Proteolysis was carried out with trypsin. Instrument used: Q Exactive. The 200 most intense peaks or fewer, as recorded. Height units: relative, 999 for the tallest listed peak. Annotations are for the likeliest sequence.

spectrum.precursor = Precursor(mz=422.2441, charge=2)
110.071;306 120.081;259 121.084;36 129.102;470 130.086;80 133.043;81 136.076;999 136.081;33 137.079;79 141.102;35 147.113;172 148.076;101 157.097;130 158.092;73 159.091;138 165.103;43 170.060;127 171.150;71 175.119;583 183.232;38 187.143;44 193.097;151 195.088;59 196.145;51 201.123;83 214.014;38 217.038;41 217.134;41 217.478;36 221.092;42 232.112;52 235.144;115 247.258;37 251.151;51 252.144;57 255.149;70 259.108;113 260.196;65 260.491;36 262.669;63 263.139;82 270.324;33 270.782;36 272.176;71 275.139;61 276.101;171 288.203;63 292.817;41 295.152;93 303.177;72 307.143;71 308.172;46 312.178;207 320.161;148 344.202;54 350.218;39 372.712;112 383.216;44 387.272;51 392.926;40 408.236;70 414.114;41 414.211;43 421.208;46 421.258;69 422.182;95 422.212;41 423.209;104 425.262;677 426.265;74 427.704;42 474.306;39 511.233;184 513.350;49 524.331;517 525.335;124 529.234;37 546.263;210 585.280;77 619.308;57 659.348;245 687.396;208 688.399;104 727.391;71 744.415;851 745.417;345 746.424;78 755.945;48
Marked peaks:
* 175.119 = y(1) +R
* 312.178 = y(2) +H
* 425.262 = y(3) +L
* 524.331 = y(4) +V
* 262.669 = y(4)(2+)
* 687.396 = y(5) +Y
* 344.202 = y(5)(2+)
* 744.415 = y(6) +G
* 372.712 = y(6)(2+)
* 157.097 = b(2) +VG
* 320.161 = b(3) +Y
* 158.092 = y(1)-17
* 295.152 = y(2)-17
* 408.236 = y(3)-17
* 727.391 = y(6)-17
* 129.102 = a(2)
* 193.097 = internal GY-28
* 221.092 = internal GY
* 235.144 = internal YV-28
* 251.151 = internal LH
* 263.139 = internal YV
* 350.218 = internal VLH
* 110.071 = imm(H)
* 136.076 = imm(Y)
* 137.079 = imm(Y) isotope
* 426.265 = y(3) isotope
* 525.335 = y(4) isotope
* 688.399 = y(5) isotope
* 745.417 = y(6) isotope
* 746.424 = y(6) 2nd isotope
Leading candidate: VGYVLHR (prob. 99%)
Modified residues: none; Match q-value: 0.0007; Residues whose order the peaks leave open: none